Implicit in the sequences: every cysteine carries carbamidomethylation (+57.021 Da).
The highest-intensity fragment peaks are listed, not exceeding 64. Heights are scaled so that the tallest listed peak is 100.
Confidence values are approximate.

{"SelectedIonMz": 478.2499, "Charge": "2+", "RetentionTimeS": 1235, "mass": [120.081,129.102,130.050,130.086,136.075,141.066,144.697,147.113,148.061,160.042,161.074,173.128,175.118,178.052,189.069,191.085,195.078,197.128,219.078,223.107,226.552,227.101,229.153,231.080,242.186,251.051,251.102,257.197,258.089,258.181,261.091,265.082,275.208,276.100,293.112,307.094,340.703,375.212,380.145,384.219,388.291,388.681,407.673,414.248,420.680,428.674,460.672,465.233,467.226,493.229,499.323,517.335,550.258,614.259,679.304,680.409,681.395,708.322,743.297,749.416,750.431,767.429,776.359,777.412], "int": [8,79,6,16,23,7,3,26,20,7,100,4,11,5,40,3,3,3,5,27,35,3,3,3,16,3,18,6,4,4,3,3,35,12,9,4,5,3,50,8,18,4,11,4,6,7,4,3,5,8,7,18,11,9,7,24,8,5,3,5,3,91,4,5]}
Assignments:
147.11 y(1)
275.21 y(2)
388.29 y(3)
517.34 y(4)
340.70 y(5)++
767.43 y(6)
384.22 y(6)++
189.07 b(2)
276.10 b(3)
129.10 y(1)-H2O
130.09 y(1)-NH3
257.20 y(2)-H2O
258.18 y(2)-NH3
499.32 y(4)-H2O
749.42 y(6)-H2O
375.21 y(6)-H2O++
258.09 b(3)-H2O
161.07 a(2)
191.09 int. MS-CO
219.08 int. MS
223.11 int. SY-CO
242.19 int. IK
251.10 int. SY
293.11 int. YE
380.15 int. SYE
493.23 int. SYEI
136.08 Imm-Y
Likeliest peptide: GMSYEIKK, 99%
Calculated monoisotopic mass: 954.4845 Da | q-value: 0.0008 | Protein: Elongation factor Tu (tuf, A0ABX5QRM1) | Position in protein: 251-258 | Species: Fervidobacterium changbaicum | Order taken from the database: G1-M2

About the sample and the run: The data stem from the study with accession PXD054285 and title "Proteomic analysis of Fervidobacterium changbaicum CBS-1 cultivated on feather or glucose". Organism: Fervidobacterium changbaicum. Sample details: strain: CBS-1; genome: CP026721. Digestion of the proteins employed trypsin. Instrument of acquisition: Orbitrap Exploris 480.